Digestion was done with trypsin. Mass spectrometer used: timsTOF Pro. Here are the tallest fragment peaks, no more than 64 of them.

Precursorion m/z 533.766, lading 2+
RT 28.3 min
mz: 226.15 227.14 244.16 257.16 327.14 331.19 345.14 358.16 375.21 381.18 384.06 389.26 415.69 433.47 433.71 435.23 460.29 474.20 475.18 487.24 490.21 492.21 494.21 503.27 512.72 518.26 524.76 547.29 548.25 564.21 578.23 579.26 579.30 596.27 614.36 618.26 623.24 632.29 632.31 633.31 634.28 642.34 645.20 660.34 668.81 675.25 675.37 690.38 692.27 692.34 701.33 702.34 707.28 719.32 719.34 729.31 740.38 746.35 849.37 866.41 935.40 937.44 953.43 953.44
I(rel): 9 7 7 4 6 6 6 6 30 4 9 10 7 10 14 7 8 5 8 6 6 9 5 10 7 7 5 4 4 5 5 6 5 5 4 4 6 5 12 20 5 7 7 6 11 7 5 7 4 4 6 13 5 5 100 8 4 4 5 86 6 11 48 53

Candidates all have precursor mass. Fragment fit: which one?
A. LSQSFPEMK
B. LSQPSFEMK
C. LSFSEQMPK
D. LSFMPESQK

C

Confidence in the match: firm
Peak identities:
* 226.15 = y2-H2O
* 227.14 = y2-NH3
* 244.16 = y2
* 345.14 = internal-SEQ
* 375.21 = y3
* 433.71 = y7++
* 435.23 = b4
* 503.27 = y4
* 524.76 = p-H2O++
* 632.31 = y5
* 701.33 = y6-H2O
* 719.34 = y6
* 849.37 = y7-NH3
* 866.41 = y7
* 953.44 = y8